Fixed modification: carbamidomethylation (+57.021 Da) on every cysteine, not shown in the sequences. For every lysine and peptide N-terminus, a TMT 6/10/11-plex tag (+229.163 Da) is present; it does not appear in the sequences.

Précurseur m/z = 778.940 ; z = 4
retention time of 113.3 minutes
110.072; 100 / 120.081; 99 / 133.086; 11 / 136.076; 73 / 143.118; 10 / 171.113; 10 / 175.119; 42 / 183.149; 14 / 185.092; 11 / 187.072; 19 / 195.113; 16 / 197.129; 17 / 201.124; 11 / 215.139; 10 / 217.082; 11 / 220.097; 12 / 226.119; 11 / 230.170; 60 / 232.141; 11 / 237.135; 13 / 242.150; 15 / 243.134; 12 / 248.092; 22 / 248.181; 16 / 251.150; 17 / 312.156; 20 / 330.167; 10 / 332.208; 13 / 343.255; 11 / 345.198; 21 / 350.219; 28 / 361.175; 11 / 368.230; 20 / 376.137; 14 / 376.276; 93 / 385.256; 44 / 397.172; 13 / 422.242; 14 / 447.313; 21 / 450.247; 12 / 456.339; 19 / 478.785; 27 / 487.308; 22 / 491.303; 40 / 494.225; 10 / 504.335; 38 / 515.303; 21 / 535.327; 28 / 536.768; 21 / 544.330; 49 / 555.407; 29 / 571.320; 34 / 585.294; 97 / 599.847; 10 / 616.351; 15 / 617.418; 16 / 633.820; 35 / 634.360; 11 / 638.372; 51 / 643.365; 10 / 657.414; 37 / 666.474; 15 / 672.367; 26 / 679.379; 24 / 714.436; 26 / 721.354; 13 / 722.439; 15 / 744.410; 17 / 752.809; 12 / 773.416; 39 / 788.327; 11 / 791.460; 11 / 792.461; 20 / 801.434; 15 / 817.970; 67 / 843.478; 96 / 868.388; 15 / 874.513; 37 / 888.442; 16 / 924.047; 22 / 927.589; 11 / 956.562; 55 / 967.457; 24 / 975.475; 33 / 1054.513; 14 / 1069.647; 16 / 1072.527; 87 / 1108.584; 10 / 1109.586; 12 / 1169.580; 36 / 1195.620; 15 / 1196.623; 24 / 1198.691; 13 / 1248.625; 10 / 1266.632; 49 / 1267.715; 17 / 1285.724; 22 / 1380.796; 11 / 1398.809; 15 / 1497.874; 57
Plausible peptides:
* SGIGIGEILESIVHLVPPPSDTTGEPLR (probable, 90%)
Modified residues: only the fixed ones
Theoretical neutral mass: 3111.7019 Da
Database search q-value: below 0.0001
Observed mass: 3111.731 Da
Stretches of unproven order: S1-I3, G24-E25, P26-L27
Explained peaks: y1 (175.12) | y3 (385.26) | y5 (571.32) | y6 (672.37) | y7 (773.42) | y8 (888.44) | y9 (975.48) | y10 (1072.53) | y10++ (536.77) | y11 (1169.58) | y11++ (585.29) | y12 (1266.63) | y12++ (633.82) | b3 (487.31) | b4 (544.33) | b5 (657.41) | b6 (714.44) | b7 (843.48) | b8 (956.56) | b9 (1069.65) | b10 (1198.69) | b11 (1285.72) | b12 (1398.81) | b13 (1497.87) | b14++ (817.97) | b15++ (874.51) | b16++ (924.05) | y3-NH3 (368.23) | y10-H2O (1054.51) | y12-H2O (1248.63) | b11-H2O (1267.72) | b12-H2O (1380.80) | int(GI-CO) (143.12) | int(GI) (171.11) | int(PS) (185.09) | int(GE) (187.07) | int(PP) (195.11) | int(VP) (197.13) | int(SI) (201.12) | int(EI-CO) (215.14) | int(ES) (217.08) | int(VH) (237.14) | int(EI) (243.13) | int(HL) (251.15) | int(LES-H2O) (312.16) | int(LES) (330.17) | int(IVH) (350.22) | int(PPSD) (397.17) | int(PPPSD) (494.23) | imm. H (110.07) | tag ion (230.17)

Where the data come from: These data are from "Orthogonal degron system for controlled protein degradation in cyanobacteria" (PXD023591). Material from Synechococcus elongatus PCC 7942 = FACHB-805 was analysed. Experimental condition: strain: PCC 7942; method: TMT labelling, nanoLC-MS/MS Q Exactive HF-X, HCD DDA; mixed conditions: uninduced, 2 h induced, 4 h induced degron system (3 replicates each). Enzyme used for proteolysis: trypsin.